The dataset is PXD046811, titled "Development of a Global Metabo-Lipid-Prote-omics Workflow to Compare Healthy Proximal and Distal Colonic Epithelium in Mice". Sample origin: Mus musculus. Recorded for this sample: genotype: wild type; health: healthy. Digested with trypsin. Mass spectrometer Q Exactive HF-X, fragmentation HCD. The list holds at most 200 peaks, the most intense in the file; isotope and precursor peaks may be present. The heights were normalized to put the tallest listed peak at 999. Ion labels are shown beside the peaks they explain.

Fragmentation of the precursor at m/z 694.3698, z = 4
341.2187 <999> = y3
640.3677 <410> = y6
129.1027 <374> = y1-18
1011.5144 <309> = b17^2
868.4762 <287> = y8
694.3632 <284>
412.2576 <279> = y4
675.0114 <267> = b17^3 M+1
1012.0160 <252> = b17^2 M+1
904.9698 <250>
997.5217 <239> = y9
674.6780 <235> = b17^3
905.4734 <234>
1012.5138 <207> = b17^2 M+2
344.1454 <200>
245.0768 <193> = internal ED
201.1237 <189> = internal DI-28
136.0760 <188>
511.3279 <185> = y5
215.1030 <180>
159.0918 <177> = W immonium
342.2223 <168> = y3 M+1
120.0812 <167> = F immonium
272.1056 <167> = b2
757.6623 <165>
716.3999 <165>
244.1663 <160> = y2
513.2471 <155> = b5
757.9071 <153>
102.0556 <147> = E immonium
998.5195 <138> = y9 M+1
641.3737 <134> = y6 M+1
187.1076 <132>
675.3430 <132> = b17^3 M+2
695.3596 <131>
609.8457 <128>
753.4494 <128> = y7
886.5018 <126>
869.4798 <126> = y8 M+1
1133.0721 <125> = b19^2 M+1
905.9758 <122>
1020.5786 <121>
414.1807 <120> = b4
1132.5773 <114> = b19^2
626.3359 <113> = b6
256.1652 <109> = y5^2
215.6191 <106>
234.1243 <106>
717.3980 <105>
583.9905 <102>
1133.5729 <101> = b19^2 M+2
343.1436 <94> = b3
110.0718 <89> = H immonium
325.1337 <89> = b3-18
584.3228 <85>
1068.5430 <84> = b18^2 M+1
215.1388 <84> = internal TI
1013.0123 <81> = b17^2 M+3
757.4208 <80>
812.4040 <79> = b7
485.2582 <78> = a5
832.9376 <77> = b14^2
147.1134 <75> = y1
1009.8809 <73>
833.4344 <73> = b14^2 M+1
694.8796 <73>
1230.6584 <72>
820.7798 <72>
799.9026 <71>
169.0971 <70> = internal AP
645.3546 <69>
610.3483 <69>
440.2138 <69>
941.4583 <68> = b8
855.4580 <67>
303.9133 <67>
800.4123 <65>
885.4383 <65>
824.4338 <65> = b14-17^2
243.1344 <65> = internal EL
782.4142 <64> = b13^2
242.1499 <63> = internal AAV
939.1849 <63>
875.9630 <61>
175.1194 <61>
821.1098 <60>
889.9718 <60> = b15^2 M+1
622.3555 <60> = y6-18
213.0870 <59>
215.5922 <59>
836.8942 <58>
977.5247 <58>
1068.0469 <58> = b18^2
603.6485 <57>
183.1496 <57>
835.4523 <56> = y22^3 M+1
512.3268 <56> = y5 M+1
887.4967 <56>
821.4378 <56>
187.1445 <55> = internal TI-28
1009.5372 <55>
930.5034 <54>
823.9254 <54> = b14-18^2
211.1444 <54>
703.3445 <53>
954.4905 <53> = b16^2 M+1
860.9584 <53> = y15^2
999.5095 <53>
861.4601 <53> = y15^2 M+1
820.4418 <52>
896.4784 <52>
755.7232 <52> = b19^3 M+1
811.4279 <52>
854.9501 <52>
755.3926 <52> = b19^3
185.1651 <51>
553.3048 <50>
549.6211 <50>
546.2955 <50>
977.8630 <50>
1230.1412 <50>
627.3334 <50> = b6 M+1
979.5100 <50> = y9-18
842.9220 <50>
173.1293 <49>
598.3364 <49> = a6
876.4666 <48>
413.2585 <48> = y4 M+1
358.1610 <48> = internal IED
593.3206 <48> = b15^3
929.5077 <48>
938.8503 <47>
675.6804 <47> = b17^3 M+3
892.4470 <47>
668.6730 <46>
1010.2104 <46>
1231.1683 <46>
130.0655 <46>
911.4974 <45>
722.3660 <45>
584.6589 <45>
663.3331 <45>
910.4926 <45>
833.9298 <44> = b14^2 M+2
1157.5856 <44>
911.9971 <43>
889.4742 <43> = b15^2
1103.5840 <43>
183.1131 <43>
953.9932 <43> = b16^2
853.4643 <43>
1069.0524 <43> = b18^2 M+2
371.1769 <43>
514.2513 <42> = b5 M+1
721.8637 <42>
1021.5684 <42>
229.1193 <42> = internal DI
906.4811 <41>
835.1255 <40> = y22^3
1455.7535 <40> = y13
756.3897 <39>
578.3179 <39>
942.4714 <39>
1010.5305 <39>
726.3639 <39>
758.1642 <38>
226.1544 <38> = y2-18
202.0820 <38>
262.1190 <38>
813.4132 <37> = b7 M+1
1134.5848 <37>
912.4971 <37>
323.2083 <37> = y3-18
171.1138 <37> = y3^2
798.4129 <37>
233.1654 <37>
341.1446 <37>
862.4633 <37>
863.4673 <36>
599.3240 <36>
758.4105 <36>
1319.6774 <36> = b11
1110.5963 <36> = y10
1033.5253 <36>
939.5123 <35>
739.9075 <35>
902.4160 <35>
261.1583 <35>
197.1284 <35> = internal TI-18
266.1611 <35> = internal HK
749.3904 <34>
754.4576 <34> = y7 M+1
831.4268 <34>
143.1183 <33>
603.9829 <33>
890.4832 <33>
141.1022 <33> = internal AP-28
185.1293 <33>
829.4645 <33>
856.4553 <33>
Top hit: C(pyrocam)KAAVLWELHKPFTIEDIEVAPPK
Estimated confidence: 75%
Could also be: something unlisted, probability 25%